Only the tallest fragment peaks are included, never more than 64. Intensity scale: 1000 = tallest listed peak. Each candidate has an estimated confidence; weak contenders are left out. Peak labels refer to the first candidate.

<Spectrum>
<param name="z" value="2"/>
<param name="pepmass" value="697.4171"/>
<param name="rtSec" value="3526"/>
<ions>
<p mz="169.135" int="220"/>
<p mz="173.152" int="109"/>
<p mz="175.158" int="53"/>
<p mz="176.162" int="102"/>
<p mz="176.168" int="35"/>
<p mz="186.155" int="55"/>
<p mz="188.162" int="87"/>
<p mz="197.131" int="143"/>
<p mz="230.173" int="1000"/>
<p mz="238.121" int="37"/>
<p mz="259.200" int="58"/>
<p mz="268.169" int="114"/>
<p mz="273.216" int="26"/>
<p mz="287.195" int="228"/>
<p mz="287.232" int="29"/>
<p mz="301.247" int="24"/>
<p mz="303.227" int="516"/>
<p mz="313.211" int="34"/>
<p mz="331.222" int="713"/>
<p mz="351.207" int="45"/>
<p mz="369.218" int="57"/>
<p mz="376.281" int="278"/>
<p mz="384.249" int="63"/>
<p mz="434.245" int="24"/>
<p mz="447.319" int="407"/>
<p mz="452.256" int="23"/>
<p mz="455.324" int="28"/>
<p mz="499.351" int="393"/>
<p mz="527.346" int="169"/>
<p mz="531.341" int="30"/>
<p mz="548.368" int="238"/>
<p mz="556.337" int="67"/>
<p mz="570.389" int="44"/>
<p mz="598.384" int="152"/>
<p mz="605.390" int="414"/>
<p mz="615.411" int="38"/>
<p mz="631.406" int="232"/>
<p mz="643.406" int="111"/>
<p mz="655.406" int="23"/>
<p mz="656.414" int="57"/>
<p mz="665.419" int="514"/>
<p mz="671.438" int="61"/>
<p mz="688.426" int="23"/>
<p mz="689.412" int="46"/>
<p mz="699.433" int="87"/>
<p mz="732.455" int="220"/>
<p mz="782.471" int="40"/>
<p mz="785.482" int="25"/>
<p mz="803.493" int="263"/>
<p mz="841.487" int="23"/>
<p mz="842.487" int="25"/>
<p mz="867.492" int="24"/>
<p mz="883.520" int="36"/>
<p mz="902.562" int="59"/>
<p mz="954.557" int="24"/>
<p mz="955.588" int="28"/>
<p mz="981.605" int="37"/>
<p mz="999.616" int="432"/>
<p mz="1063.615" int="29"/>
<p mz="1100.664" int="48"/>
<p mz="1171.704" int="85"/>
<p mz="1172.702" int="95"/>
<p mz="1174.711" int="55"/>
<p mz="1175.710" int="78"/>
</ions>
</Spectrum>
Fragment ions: cleaved tag 230.173, int PVA 268.169, a1 303.227, b1 331.222, int PVAT 369.218, y1 376.281, y6++ 434.245, y2 447.319, a3 499.351, b3 527.346, y3-NH3 531.341, y3 548.368, a4 570.389, b4 598.384, y4-CH4SO 631.406, p-CH4SO++ 665.419, a5 671.438, b5 699.433, y5-CH4SO 732.455, b6-CH4SO 782.471, y6-CH4SO 803.493, y6 867.492, b7-CH4SO 883.520, y7-CH4SO 902.562, b8-CH4SO 954.557, y8-CH4SO 999.616, y8 1063.615
Peptide candidates:
* (tmt)-TPVATM(ox)TAK(tmt) [secure, 99%]
Chemical formula: C55[13C]8H110N12[15N]2O18S | Intensity explained: 70% | Species: Desulfitobacterium hafniense | Measured neutral mass: 1392.820 Da | Stretches of unproven order: P2-V3

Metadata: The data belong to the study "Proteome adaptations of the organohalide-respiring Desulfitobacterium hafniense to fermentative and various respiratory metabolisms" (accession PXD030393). Sample species: Desulfitobacterium hafniense DCB-2. Experimental condition: strain: DCB-2; material: cells; extract: OFF-Gel peptide fraction; fraction: 12. Proteolytic enzyme: trypsin. Instrument: Orbitrap Fusion Lumos (fragmentation by HCD).